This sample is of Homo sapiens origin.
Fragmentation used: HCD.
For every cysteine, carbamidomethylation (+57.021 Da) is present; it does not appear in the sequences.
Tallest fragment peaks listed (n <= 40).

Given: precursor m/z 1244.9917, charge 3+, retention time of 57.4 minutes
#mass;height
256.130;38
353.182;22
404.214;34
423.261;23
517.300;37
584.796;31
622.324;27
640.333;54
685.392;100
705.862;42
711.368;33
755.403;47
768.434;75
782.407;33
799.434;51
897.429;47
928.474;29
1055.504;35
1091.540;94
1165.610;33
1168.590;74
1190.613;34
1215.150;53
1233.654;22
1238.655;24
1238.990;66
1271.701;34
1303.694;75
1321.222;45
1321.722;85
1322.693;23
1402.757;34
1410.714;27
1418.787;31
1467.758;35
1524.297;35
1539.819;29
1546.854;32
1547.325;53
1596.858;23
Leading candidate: PPSASTVAADSAILEVLQSNIQHVLVYENPALQEK with an M+1 precursor
Probability: 90%
Monoisotopic mass: 3730.9418 Da; Cleavages seen: 18 of 34; Protein match: Peptide-N(4)-(N-acetyl-beta-glucosaminyl)asparagine amidase (NGLY1, Q96IV0); Location: 159-193; Organism: Homo sapiens; Neutral mass: 3731.953 Da (M+1 peak)
Peak labels:
mz,ion
256.130,PSA internal
353.182,b4
404.214,y3
517.300,y4
622.324,b7-H2O
640.333,b7
685.392,y6
711.368,b8
782.407,b9
799.434,y7
897.429,b10
928.474,y8
1055.504,b12
1091.540,y9
1165.610,b23²⁺
1168.590,b13
1190.613,y10
1215.150,b24²⁺
1238.655,p-H2O³⁺
1238.990,p-NH3³⁺
1271.701,b25²⁺
1303.694,y11
1321.222,b26²⁺
1321.722,b26²⁺ iso1
1402.757,y12
1410.714,b15
1524.297,b29²⁺
1539.819,y13